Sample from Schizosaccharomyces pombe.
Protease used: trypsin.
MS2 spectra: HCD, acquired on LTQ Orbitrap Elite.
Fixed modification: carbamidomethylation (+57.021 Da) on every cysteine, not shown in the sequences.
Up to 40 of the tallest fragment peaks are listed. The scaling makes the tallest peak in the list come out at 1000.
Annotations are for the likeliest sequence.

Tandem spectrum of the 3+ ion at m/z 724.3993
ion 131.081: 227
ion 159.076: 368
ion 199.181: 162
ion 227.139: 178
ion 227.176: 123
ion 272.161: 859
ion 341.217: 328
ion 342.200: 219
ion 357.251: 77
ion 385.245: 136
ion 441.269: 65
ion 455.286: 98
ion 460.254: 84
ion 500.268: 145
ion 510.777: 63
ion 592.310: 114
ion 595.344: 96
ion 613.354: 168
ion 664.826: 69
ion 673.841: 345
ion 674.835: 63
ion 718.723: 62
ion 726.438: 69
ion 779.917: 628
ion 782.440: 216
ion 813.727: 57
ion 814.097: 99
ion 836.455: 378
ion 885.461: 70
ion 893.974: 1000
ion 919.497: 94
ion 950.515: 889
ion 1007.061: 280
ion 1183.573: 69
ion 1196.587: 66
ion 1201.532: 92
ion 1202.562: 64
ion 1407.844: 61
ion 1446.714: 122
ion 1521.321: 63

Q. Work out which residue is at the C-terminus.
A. That is lysine (K).

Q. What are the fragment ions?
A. y3 +PPK = 341.22; y7 = 782.44; y8 +H = 919.50; y8^2 = 460.25; y9^2 +T = 510.78; y10^2 +Y = 592.31; y11^2 +Y = 673.84; y13^2 +LV = 779.92; y14^2 +L = 836.46; y15^2 +D = 893.97; y16^2 +L = 950.52; y17^2 +L = 1007.06; b2 +SA = 159.08; b3 +L = 272.16; b4 +L = 385.25; b5 +D = 500.27; b6 +L = 613.35; b7 +L = 726.44; y2-NH3 = 227.14; y15-NH3^2 = 885.46; b6-H2O = 595.34; a2 = 131.08; a4 = 357.25; precursor-NH3^3 = 718.72; int(LL-CO) = 199.18; int(LL) = 227.18; int(LLD) = 342.20; int(DLLV) = 441.27; int(LLDL) = 455.29

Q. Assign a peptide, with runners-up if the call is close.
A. SALLDLLVYYTHPDTKPPK - confident, 99%

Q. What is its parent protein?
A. Pre-mRNA-splicing factor cwf10 (cwf10, O94316), residues 155 to 173.

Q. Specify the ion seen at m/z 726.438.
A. Peak at m/z 726.438, assigned b7: the first 7 residues (SALLDLL), charge 1+.

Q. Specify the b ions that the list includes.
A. b2, b3, b4, b5, b6 and b7.

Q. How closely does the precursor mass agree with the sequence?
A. Theory gives m/z 724.3964; the error is then +4.0 ppm.